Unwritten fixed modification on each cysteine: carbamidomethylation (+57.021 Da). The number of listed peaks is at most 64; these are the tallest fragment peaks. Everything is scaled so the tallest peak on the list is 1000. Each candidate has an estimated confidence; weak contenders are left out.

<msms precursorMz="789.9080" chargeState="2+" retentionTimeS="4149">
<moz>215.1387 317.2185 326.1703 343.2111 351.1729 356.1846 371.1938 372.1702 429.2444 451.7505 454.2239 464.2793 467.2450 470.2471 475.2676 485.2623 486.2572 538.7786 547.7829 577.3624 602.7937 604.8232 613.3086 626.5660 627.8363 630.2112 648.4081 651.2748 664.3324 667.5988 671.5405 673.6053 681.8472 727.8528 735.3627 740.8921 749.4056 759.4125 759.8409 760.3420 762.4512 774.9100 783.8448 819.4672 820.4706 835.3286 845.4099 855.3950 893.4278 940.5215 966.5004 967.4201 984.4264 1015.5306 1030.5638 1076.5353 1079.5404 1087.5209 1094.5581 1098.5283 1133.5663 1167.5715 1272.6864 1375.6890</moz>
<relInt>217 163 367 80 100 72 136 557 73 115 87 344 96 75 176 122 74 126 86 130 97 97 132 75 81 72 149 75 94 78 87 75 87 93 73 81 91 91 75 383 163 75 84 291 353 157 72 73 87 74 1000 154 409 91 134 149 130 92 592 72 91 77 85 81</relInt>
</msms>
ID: ELELQM[+15.9949]GNALFIGK
Estimated confidence: near certain, 99%
Molecular formula: C70H115N17O22S | Error: -6.9 ppm | Bond coverage: 10 of 13 | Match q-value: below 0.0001 | Taxon: Bos taurus | Order not fixed by the main ion series: E1-E3, G13-K14
Peak annotations: 215.1387 = a2 | 317.2185 = y3 | 372.1702 = b3 | 464.2793 = y4 | 467.2450 = b4-H2O | 485.2623 = b4 | 547.7829 = y10^2 | 577.3624 = y5 | 613.3086 = b5 | 648.4081 = y6 | 760.3420 = b6 | 762.4512 = y7 | 819.4672 = y8 | 966.5004 = y9 | 984.4264 = b9-H2O | 1030.5638 = y10-CH4SO | 1094.5581 = y10 | 1098.5283 = b10-NH3 | 1272.6864 = y12-CH4SO | 1375.6890 = b12

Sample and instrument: Biological source: Bos taurus. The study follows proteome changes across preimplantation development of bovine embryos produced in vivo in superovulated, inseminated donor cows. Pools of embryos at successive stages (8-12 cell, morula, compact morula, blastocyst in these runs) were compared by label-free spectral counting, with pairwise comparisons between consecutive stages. The sample: strain: Holstein (donor dams); material: pooled embryos; setting: developed in vivo; time: 8-12 cell stage. The digestion used trypsin. The instrument was timsTOF Pro.